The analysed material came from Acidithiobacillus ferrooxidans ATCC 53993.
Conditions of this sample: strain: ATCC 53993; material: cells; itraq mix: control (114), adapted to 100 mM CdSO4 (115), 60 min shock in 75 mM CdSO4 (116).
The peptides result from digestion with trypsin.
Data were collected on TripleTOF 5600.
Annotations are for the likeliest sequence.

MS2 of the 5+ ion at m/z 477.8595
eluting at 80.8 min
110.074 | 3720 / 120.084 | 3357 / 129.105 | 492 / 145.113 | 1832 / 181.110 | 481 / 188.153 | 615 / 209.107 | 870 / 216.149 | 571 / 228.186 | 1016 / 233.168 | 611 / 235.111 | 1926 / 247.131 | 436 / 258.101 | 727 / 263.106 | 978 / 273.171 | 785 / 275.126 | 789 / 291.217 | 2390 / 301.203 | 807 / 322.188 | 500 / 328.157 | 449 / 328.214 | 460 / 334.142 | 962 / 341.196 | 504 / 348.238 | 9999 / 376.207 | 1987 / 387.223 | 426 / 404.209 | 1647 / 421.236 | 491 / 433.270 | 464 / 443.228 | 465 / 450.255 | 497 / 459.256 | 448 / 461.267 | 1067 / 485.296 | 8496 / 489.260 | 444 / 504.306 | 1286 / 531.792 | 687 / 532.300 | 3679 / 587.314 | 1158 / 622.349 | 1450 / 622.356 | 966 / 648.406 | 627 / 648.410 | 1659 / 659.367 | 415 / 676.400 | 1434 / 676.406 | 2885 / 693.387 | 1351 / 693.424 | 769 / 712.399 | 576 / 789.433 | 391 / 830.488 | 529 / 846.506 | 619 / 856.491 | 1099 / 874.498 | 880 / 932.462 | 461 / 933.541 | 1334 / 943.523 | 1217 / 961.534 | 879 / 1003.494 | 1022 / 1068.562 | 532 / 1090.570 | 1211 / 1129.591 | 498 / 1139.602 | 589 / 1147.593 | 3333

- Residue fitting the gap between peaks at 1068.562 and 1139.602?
  The residue matching the gap of 71.040 is alanine (A), residue mass 71.037.

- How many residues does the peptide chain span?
  A total of 19 residues.

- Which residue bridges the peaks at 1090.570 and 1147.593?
  A residue mass of 57.021, that of glycine (G), matches the observed gap of 57.023.

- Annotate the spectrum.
  291.22 = y1+; 348.24 = y2+; 485.30 = y3+; 622.36 = y4+; 693.39 = y5+; 1068.56 = y8+; 1139.60 = y9+; 216.15 = b1+; 273.17 = b2+; 404.21 = b3+; 676.41 = b4+; 874.50 = b6+; 961.53 = b7+; 1090.57 = b8+; 1147.59 = b9+; 659.37 = b11++; 789.43 = y6-NH3+; 856.49 = b6-H2O+; 943.52 = b7-H2O+; 1129.59 = b9-H2O+; 188.15 = a1+; 376.21 = a3+; 648.41 = a4+; 846.51 = a6+; 933.54 = a7+; 247.13 = int(HH-CO); 275.13 = int(HH); 322.19 = int(LAH); 334.14 = int(ADF); 461.27 = int(GMK(+144.10)); 120.08 = Imm-F

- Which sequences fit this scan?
  #1 (+144.10)-AGMK(+144.10)PTSEGVADFLAHHGK(+144.10) (99%)

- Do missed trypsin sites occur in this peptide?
  No.

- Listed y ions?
  y1, y2, y3, y4, y5, y8 and y9.